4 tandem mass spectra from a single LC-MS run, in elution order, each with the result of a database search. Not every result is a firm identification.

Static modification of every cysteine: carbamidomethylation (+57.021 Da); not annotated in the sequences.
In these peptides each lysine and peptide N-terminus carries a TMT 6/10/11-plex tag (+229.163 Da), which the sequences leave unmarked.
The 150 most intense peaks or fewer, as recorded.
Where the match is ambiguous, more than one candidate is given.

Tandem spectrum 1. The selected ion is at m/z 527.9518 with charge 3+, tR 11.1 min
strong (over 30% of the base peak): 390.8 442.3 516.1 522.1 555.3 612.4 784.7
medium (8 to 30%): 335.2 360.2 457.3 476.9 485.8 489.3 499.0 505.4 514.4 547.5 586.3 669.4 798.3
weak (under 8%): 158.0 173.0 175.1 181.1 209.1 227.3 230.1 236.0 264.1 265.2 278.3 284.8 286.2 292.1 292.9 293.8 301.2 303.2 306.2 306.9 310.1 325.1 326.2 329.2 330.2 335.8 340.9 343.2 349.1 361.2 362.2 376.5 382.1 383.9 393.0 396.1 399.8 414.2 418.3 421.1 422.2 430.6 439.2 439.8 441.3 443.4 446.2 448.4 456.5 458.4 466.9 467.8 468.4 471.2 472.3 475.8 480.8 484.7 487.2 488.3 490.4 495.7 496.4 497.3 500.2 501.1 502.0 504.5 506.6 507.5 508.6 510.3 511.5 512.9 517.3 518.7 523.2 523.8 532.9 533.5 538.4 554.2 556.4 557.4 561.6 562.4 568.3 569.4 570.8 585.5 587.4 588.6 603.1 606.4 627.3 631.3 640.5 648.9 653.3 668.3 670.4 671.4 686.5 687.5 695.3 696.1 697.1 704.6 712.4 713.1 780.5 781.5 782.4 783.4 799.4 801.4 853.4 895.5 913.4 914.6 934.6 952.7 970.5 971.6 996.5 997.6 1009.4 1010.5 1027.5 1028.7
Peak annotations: y1 (175.1), y3 (360.2), y4 (489.3), y5 (586.3), y7 (798.3), y7^2 (399.8), y8 (913.4), y8^2 (457.3), y9 (970.5), y9^2 (485.8), y10 (1027.5), y10^2 (514.4), y11^2 (570.8), b1 (329.2), b2 (442.3), b3 (555.3), b4 (612.4), b5 (669.4), b8 (996.5), b8^2 (499.0), b9^2 (547.5), y3-17 (343.2), y4-18 (471.2), y7-18^2 (390.8), y9-18^2 (476.9), y10-18^2 (505.4), y6-18^2 or b5^2 (335.2), parent-18^3 (522.1), y3 iso1 (361.2), b2 iso1 (443.4), y4-18 iso1 (472.3), y4 iso1 (490.4), b3 iso1 (556.4), y5 iso1 (587.4), b5 iso1 (670.4), y7 iso1 (799.4), y9 iso1 (971.6), b8 iso1 (997.6), y10 iso1 (1028.7)
Peptide: VLIGGDE(-h2o)TPEGQR [70%]; else VLIGGDET(-h2o)PEGQR [10%]

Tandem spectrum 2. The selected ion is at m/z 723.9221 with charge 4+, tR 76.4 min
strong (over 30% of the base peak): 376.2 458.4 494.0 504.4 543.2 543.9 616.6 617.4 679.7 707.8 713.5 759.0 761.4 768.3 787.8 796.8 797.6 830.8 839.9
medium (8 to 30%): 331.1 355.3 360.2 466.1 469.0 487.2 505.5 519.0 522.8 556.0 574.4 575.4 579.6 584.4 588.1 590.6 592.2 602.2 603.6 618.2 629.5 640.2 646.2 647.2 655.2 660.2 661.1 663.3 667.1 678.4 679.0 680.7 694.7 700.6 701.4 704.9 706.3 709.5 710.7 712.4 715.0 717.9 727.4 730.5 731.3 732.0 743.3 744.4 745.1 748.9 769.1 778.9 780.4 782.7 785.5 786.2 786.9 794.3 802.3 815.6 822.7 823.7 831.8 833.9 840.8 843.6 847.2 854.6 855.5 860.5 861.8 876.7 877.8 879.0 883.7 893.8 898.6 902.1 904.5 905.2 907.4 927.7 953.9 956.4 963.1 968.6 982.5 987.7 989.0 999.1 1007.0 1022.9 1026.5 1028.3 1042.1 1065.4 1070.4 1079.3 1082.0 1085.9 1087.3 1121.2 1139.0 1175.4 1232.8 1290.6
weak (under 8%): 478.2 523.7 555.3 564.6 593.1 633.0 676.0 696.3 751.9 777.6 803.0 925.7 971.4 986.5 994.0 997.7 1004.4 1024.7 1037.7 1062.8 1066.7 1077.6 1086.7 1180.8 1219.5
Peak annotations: y1 (376.2), y2 (504.4), y3 (617.4), y4 (730.5), y5 (843.6), y12^2 (786.9), y13^2 (830.8), y16^2 (989.0), b3 (592.2), b5 (802.3), b7 (986.5), b9 (1232.8), b12^2 (768.3), b13^2 (796.8), b14^2 (860.5), b12-18^2 (759.0), b16^2 or b7-18 (968.6), y2 iso1 (505.5), b3 iso1 (593.1)
Peptide: QYAPLLAVFSSQGQSELILLQK via the M+1 peak [99%]

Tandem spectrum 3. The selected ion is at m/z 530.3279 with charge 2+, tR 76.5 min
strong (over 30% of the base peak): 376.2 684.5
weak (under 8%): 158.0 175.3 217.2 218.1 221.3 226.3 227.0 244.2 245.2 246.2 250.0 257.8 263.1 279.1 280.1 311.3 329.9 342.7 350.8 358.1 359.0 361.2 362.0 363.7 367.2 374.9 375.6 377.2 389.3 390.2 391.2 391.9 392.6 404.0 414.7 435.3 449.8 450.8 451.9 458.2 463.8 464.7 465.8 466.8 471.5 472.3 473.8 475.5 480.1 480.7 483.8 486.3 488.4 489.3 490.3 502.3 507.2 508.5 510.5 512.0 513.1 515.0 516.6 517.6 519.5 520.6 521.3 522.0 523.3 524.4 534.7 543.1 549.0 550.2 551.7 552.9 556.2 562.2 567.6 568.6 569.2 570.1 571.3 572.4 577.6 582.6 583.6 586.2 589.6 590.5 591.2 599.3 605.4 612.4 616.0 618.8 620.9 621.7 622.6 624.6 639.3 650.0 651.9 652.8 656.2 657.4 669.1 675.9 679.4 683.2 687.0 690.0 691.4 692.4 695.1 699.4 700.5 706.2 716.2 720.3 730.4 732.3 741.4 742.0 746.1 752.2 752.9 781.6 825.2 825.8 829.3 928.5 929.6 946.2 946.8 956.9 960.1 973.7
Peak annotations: y3 (376.2), b4 (684.5), parent-18^2 (521.3), y3 iso1 (377.2)
Peptide: MPIIPFL [70%]

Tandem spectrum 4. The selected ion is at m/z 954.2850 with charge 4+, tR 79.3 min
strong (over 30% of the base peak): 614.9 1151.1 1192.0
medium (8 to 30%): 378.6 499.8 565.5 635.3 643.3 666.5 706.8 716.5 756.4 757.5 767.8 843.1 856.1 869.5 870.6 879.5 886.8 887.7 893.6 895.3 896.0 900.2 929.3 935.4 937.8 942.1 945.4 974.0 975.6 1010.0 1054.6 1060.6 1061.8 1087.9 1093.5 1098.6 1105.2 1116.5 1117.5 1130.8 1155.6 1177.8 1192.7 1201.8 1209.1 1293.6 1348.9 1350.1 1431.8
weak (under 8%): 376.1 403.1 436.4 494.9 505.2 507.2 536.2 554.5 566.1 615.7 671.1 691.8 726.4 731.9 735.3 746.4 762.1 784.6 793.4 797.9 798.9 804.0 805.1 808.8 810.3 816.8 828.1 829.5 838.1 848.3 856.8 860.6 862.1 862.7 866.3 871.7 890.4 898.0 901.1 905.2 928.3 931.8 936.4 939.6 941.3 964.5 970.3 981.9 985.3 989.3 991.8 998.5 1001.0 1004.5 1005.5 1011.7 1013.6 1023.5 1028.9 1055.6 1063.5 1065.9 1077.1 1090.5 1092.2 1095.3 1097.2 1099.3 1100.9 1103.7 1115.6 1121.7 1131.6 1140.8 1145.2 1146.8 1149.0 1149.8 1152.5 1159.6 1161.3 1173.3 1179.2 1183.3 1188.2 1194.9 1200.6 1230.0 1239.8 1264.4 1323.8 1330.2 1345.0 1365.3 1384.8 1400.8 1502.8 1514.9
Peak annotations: y2 (536.2), y3 (635.3), y10 (1431.8), y10^2 (716.5), y16^2 (1151.1), y16^3 (767.8), y19^2 (1293.6), b4 (643.3), b5 (756.4), b6 (869.5), b7 (998.5), b9^2 (614.9), b11 (1400.8), b18^2 (1192.0), y5 or y11^2 (895.3)
Peptide: TQAILLEMVGDLPDADIKPPENVLFVCK via the M+1 peak [98%]

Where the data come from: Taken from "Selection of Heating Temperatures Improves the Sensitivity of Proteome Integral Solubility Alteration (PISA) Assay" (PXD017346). Taxon: Homo sapiens. The study evaluates how the choice of heating temperatures affects the sensitivity of the proteome integral solubility alteration (PISA) thermal shift assay. Human cell line lysate was treated with a ligand (here 10 mM NAD) or control, heated at selected temperatures (52 and 54 °C), and the soluble fractions were compared by TMT-based quantitative proteomics. Sample details: material: cell line lysate. Enzyme: trypsin. Spectra from Orbitrap Fusion, fragmentation method CID. Low-resolution MS/MS; allow 0.5 m/z on fragment masses.